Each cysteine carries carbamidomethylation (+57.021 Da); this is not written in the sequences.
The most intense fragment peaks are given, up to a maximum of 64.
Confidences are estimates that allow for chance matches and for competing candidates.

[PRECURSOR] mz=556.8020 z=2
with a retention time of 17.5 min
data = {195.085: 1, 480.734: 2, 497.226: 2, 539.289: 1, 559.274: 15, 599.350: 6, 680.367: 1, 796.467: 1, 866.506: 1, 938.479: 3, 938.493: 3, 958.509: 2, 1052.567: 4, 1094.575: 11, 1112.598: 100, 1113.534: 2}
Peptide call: HGYRPLVDR
P(correct): 0.90
Other candidates: none
Mods: none
Elemental formula: C49H77N17O13
Error: +0.7 ppm
Intensity explained: 74%
Bond coverage: 3 of 8
Order not shown by the fragments: H1-G2, Y3-R4, P5-D8
Ions assigned: 195.09 is b2; 497.23 is b4-17; 599.35 is y5; 938.48 is b8; 958.51 is y8-17; 1112.60 is prec

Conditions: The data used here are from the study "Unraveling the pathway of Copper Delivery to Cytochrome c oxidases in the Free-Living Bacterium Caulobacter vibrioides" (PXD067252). The sample is from Caulobacter vibrioides NA1000. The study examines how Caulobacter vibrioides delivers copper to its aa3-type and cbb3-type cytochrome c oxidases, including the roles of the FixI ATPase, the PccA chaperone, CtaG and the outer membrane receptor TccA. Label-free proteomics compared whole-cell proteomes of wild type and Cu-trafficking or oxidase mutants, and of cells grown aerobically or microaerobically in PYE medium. Sample details: strain: NA1000; material: whole cells. Digestion of the proteins employed trypsin. The instrument used was timsTOF Pro.